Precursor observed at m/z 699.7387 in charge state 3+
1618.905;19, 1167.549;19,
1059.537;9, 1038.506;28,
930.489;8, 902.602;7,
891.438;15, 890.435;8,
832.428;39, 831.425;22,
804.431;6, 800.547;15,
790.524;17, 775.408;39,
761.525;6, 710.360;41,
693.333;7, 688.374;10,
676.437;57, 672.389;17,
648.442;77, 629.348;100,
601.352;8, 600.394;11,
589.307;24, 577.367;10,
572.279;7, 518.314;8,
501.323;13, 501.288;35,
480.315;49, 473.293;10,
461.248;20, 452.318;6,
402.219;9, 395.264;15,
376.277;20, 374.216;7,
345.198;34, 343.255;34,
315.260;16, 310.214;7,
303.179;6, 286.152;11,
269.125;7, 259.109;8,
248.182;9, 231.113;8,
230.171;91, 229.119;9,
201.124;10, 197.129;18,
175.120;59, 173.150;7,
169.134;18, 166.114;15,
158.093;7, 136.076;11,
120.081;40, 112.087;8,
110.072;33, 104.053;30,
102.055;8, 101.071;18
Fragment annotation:
immonium E	102.06
immonium H	110.07
immonium R-NH3	112.09
immonium Y	136.08
y1-NH3+	158.09
y2++	166.11
y1+	175.12
intact tag	230.17
PVI internal	310.21
a1+	315.26
b1+	343.26
b5++	395.26
a2+	452.32
b2+	480.32
b3+	577.37
y10-H2O++	589.31
a4+	648.44
b4+	676.44
y5-NH3+	693.33
y5+	710.36
b6+	902.60
Peptide candidates:
1) (+229.16)-LHPVILASIVDSYERR	firm, 99%
Chemical formula: C92[13C]4H158N25[15N]O26
Calculated mass: 2096.1945 Da
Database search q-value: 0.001
Taxon: Homo sapiens
Stretches of unproven order: A7-D11, S12-E14

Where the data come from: Species of origin: Homo sapiens. Sample details: strain: iPSC line with NKX2-1 GFP and SFTPC tdTomato reporters; material: iPSC-derived alveolar epithelial type 2 cells; genotype: doxycycline-inducible KRAS G12D in AAVS1; extract: whole proteome; tmt mix: doxycycline vs vehicle. Enzymatic digestion was performed using trypsin. Spectra were acquired on Q Exactive HF-X. Multiply charged fragments may be listed at their singly charged m/z, since the data were charge-deconvoluted.